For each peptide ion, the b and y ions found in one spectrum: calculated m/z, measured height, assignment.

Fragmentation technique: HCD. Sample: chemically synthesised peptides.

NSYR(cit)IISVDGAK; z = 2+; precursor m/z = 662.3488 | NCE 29
[
(1177.58,0.040) <b11>
(959.55,0.120) <y9>
(802.47,1.000) <y8>
(689.38,0.720) <y7>
(635.31,0.040) <b5>
(576.30,0.570) <y6>
(561.81,0.040) <y10 2+>
(522.23,0.060) <b4>
(489.27,0.060) <y5>
(390.20,0.380) <y4>
(365.15,0.330) <b3>
(275.17,0.180) <y3>
(202.08,0.180) <b2>
(147.11,0.140) <y1>
]

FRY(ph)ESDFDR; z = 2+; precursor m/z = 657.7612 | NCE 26
[
(1140.40,0.700) <b8>
(1025.38,0.110) <b7>
(1011.35,0.160) <y7>
(878.31,1.000) <b6>
(768.32,0.020) <y6>
(763.28,0.020) <b5>
(676.25,0.100) <b4>
(639.27,0.140) <y5>
(584.23,0.020) <y8 2+>
(570.71,0.060) <b8 2+>
(439.66,0.020) <b6 2+>
(437.21,0.950) <y3>
(304.18,0.070) <b2>
(290.15,0.060) <y2>
(175.12,0.780) <y1>
]

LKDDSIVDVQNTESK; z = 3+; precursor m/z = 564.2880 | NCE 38
[
(1019.50,0.060) <y9>
(985.52,0.030) <b9>
(920.43,0.690) <y8>
(886.45,0.500) <b8>
(805.41,0.390) <y7>
(771.42,0.170) <b7>
(706.34,0.770) <y6>
(672.36,0.900) <b6>
(578.28,1.000) <y5>
(559.27,0.670) <b5>
(557.29,0.120) <b10 2+>
(472.24,0.330) <b4>
(464.24,0.580) <y4>
(363.19,0.240) <y3>
(357.21,0.280) <b3>
(242.19,0.220) <b2>
(234.14,0.920) <y2>
(147.11,0.300) <y1>
]

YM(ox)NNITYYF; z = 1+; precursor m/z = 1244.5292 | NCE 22
[
(1079.45,0.720) <b8>
(934.43,0.080) <y7>
(916.39,0.920) <b7>
(820.39,0.030) <y6>
(753.32,0.420) <b6>
(706.34,0.010) <y5>
(652.28,1.000) <b5>
(593.26,0.030) <y4>
(539.19,0.260) <b4>
(425.15,0.030) <b3>
]

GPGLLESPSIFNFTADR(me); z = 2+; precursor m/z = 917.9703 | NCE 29
[
(1510.75,0.310) <y13>
(1397.67,0.450) <y12>
(1268.63,0.590) <y11>
(1181.59,1.000) <y10>
(1084.54,0.090) <y9>
(997.51,0.020) <y8>
(951.51,0.020) <b10>
(889.46,0.040) <y16 2+>
(884.43,0.180) <y7>
(737.36,0.030) <y6>
(654.35,0.130) <b7>
(634.82,0.030) <y11 2+>
(623.31,0.050) <y5>
(591.30,0.030) <y10 2+>
(567.31,0.130) <b6>
(476.25,0.060) <y4>
(438.27,0.190) <b5>
(375.20,0.020) <y3>
(325.19,0.170) <b4>
(212.10,0.130) <b3>
(189.13,0.100) <y1>
(155.08,0.020) <b2>
]

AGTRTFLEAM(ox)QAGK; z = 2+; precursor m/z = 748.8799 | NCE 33
[
(1350.65,0.120) <b13>
(1293.63,0.140) <b12>
(1222.59,0.170) <b11>
(1094.53,0.410) <b10>
(947.49,0.790) <b9>
(876.46,0.920) <b8>
(863.43,0.100) <y8>
(750.35,0.110) <y7>
(747.41,0.510) <b7>
(647.32,0.100) <b12 2+>
(634.33,0.220) <b6>
(621.30,0.130) <y6>
(556.28,0.100) <y10 2+>
(550.27,0.150) <y5>
(547.77,0.230) <b10 2+>
(474.25,0.370) <b9 2+>
(438.73,0.210) <b8 2+>
(403.23,0.260) <y4>
(275.17,0.760) <y3>
(204.13,1.000) <y2>
(147.11,0.520) <y1>
]

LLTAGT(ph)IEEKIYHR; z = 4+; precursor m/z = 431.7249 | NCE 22
[
(749.36,0.080) <y12 2+>
(698.83,0.360) <y11 2+>
(663.32,0.540) <y10 2+>
(588.33,0.080) <y4>
(544.30,0.220) <y8 2+>
(537.60,0.100) <y13 3+>
(499.91,1.000) <y12 3+>
(487.76,0.530) <y7 2+>
(475.24,0.130) <y3>
(466.23,0.170) <y11 3+>
(423.24,0.160) <y6 2+>
(363.20,0.050) <y8 3+>
(328.22,0.060) <b3>
(294.67,0.070) <y4 2+>
(227.18,0.720) <b2>
(175.12,0.080) <y1>
]

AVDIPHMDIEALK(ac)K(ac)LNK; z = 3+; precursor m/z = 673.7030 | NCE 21
[
(1475.76,0.050) <b13>
(1305.65,0.100) <b12>
(1192.57,0.220) <b11>
(1121.53,0.190) <b10>
(1027.61,0.060) <y8>
(992.49,0.110) <b9>
(974.53,0.020) <y16 2+>
(937.00,0.070) <b16 2+>
(925.00,1.000) <y15 2+>
(898.57,0.250) <y7>
(879.98,0.150) <b15 2+>
(879.40,0.060) <b8>
(867.48,0.110) <y14 2+>
(827.53,0.230) <y6>
(823.43,0.230) <b14 2+>
(810.94,0.460) <y13 2+>
(738.38,0.230) <b13 2+>
(714.45,0.580) <y5>
(653.33,0.060) <b12 2+>
(596.79,0.230) <b11 2+>
(561.27,0.210) <b10 2+>
(544.35,0.330) <y4>
(514.31,0.070) <y8 2+>
(496.75,0.020) <b9 2+>
(449.79,0.200) <y7 2+>
(440.21,0.010) <b8 2+>
(414.27,0.150) <y6 2+>
(399.22,0.120) <b4>
(374.24,0.140) <y3>
(357.73,0.070) <y5 2+>
(286.14,0.250) <b3>
(261.16,0.390) <y2>
(171.11,0.520) <b2>
(147.11,0.220) <y1>
]

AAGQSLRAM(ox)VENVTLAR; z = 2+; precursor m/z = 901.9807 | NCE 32
[
(1628.84,0.182) <b16>
(1130.56,0.091) <b11>
(1119.58,0.091) <y10>
(1048.55,0.091) <y9>
(802.44,0.182) <y7>
(684.38,0.273) <b7>
(673.40,0.455) <y6>
(672.34,0.182) <b13 2+>
(622.81,0.091) <b12 2+>
(460.29,0.182) <y4>
(246.16,0.182) <y2>
(175.12,1.000) <y1>
(143.08,0.091) <b2>
]

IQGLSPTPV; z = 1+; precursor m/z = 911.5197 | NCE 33
[
(697.39,0.020) <b7>
(500.27,0.070) <y5>
(499.29,0.050) <b5>
(413.24,0.140) <y4>
(412.26,0.050) <b4>
(316.19,0.080) <y3>
(299.17,0.300) <b3>
(242.15,0.170) <b2>
(215.14,1.000) <y2>
]